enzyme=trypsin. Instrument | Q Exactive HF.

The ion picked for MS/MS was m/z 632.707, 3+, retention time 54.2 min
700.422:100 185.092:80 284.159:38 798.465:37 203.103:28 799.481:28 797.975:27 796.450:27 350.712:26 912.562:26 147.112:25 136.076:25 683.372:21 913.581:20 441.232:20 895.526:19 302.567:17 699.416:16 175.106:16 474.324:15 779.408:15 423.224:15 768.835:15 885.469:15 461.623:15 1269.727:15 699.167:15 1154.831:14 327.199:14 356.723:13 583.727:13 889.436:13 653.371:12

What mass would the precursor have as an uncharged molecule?
A neutral mass of 1895.099 Da follows from (m/z − 1.00728) × 3.

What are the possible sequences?
TTVPTKEQVLVPETLLK, 0.99

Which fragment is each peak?
700.422 y6
185.092 b2-H2O
284.159 b3-H2O
203.103 b2
799.481 y7
797.975 y14²⁺
350.712 y6²⁺
912.562 y8
147.112 y1
683.372 internal PTKEQV
441.232 internal PETL
175.106 a2
474.324 y4
885.469 b8
327.199 internal PTK

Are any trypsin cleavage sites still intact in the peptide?
n = 1; after K6.

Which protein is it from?
Ribosomal protein L30 ferredoxin-like fold domain-containing protein (ASPBRDRAFT_24561, A0A1L9UYV3), residues 6 to 22.

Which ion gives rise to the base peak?
Assignment for m/z 700.422: y6, i.e. the last 6 residues (PETLLK), charge 1+.